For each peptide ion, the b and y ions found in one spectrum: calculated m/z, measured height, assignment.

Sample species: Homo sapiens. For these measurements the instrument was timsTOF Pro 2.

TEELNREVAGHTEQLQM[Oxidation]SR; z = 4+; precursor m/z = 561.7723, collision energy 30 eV
360.140 100 b3
372.188 83 b6^2+
504.743 89 y8^2+
537.245 85 y4
601.783 48 y10^2+
618.802 36 b11^2+
650.329 34 y5
669.326 45 b12^2+
686.836 82 y12^2+
778.388 49 y6
797.876 41 b14^2+
872.411 13 b7
907.430 27 y7
1008.478 30 y8
1099.538 30 b10
1236.597 23 b11

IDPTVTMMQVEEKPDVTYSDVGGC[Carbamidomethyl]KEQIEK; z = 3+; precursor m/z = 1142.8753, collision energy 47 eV
389.239 85 y3
496.247 45 y8^2+
517.298 53 y4
524.758 94 y9^2+
526.287 59 b5
574.292 90 y10^2+
627.335 32 b6
675.322 73 y12^2+
756.854 9 y13^2+
758.375 69 b7
774.436 63 y6
857.905 88 b15^2+
889.416 75 b8
962.951 68 y17^2+
991.488 40 y8
1017.474 39 b9
1026.999 84 y18^2+
1048.509 84 y9
1091.520 82 y19^2+
1116.543 98 b10
1147.578 39 y10
1156.042 77 y20^2+
1245.585 9 b11
1262.604 25 y11
1269.605 100 y22^2+
1349.637 9 y12
1374.628 27 b12
1400.646 87 y24^2+
1451.169 74 y25^2+
1613.748 24 y14

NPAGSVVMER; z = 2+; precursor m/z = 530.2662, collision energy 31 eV
212.103 69 b2
283.140 100 b3
304.162 60 y2
435.202 48 y3
534.270 50 y4
633.339 71 y5
720.371 38 y6
777.392 78 y7
848.429 66 y8
885.413 49 b9
945.482 67 y9

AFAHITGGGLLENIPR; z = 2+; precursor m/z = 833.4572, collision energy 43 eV
272.172 47 y2
427.209 100 b4
499.299 58 y4
540.293 73 b5
628.341 34 y5
641.341 43 b6
698.362 26 b7
741.425 69 y6
755.383 21 b8
812.405 18 b9
854.509 19 y7
911.531 27 y8
925.489 20 b10
968.552 39 y9
1025.574 75 y10
1038.573 26 b11
1126.621 38 y11
1167.616 14 b12
1239.706 30 y12
1281.659 26 b13
1376.765 17 y13
1394.743 16 b14
1447.802 29 y14

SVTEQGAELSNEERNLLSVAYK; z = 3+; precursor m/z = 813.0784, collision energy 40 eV
288.155 38 b3
310.176 21 y2
381.213 38 y3
480.282 24 y4
545.257 28 b5
567.314 20 y5
602.278 26 b6
661.359 41 y11^2+
673.315 20 b7
680.398 26 y6
761.897 34 y13^2+
793.482 11 y7
802.358 21 b8
818.439 75 y14^2+
882.960 40 y15^2+
915.442 28 b9
918.479 46 y16^2+
946.989 100 y17^2+
979.477 21 b18^2+
1002.474 19 b10
1011.019 44 y18^2+
1063.626 14 y9
1075.540 66 y19^2+
1126.064 40 y20^2+
1192.668 26 y10

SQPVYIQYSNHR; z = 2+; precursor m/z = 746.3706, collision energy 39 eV
216.098 25 b2
312.178 49 y2
412.219 46 b4
426.221 36 y3
513.253 44 y4
575.282 45 b5
676.316 31 y5
804.375 100 y6
816.425 29 b7
917.459 68 y7
1080.522 34 y8
1179.591 20 y9
1180.563 27 b10
1276.643 30 y10

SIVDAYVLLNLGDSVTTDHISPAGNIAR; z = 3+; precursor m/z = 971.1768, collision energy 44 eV
415.219 75 b4
486.256 29 b5
575.802 47 y11^2+
649.319 49 b6
676.849 47 y13^2+
698.394 26 y7
748.388 24 b7
785.426 58 y8
827.413 39 y16^2+
855.924 100 y17^2+
861.472 46 b8
898.510 17 y9
912.466 41 y18^2+
969.487 30 y19^2+
974.556 12 b9
1026.029 39 y20^2+
1035.569 26 y10
1082.572 33 y21^2+
1132.106 20 y22^2+
1201.683 18 b11
1213.637 29 y23^2+
1249.156 45 y24^2+
1306.669 36 y25^2+
1352.692 24 y13
1356.204 26 y26^2+

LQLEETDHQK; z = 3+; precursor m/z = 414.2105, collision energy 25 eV
412.230 28 y3
443.699 65 y7^2+
500.241 44 y8^2+
527.257 24 y4
564.270 46 y9^2+
628.305 51 y5
757.348 100 y6
886.390 6 y7
999.474 41 y8

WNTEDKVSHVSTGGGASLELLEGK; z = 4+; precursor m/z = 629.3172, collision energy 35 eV
204.134 10 y2
301.130 2 b2
333.177 20 y3
401.239 7 y7^2+
402.177 5 b3
446.261 6 y4
480.274 6 y9^2+
531.220 2 b4
549.254 9 b9^2+
559.345 64 y5
598.788 9 b10^2+
642.304 5 b11^2+
646.247 7 b5
659.846 4 y14^2+
688.388 100 y6
692.828 5 b12^2+
721.339 6 b13^2+
749.850 12 b14^2+
774.342 7 b6
778.360 30 b15^2+
801.472 23 y7
813.879 21 b16^2+
821.426 2 y17^2+
857.395 15 b17^2+
873.410 6 b7
888.504 18 y8
913.937 4 b18^2+
959.541 4 y9
960.442 4 b8
978.458 6 b19^2+
1016.562 3 y10
1035.000 4 b20^2+
1073.584 3 y11
1091.542 1 b21^2+
1097.501 3 b9
1130.605 2 y12
1164.588 3 y23^2+
1184.574 3 b23^2+
1196.569 7 b10
1231.653 1 y13
1283.601 6 b11
1318.685 1 y14
1384.649 3 b12
1441.671 2 b13

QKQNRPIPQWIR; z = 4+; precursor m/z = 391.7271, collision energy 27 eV
288.203 43 y2
328.185 90 b5^2+
376.712 65 b6^2+
385.219 59 b3
433.254 75 b7^2+
474.282 100 y3
481.780 55 b8^2+
499.262 74 b4
602.341 25 y4
655.363 36 b5
699.394 31 y5
752.416 37 b6

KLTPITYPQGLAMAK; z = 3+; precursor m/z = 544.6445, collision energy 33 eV
327.713 33 b6^2+
343.234 14 b3
349.190 24 y3
408.226 13 y8^2+
420.228 15 y4
440.287 22 b4
489.758 26 y9^2+
533.312 13 y5
540.281 22 y10^2+
553.371 27 b5
590.333 100 y6
654.419 41 b6
707.892 16 b13^2+
718.392 23 y7
815.444 55 y8
817.482 82 b7
978.508 18 y9
1079.555 13 y10
1099.615 15 b10
1192.639 2 y11

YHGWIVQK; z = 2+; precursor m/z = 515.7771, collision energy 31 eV
301.130 52 b2
358.151 100 b3
374.240 40 y3
487.324 39 y4
544.230 50 b4
657.314 64 b5
673.403 53 y5
730.425 46 y6
756.383 46 b6
867.484 14 y7
884.441 27 b7

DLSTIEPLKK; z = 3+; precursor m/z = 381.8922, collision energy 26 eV
275.208 100 y2
388.292 43 y3
485.345 59 y4
614.387 61 y5
659.325 6 b6
727.471 80 y6
828.519 45 y7
915.551 39 y8

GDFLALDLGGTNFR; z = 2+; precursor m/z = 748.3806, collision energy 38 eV
320.124 59 b3
322.187 42 y2
433.208 31 b4
436.230 42 y3
504.245 18 b5
537.278 27 y4
594.299 37 y5
617.329 39 b6
651.321 43 y6
732.356 51 b7
764.405 71 y7
845.440 60 b8
879.432 71 y8
902.462 5 b9
992.516 60 y9
1060.531 24 b11
1063.553 100 y10
1176.637 21 y11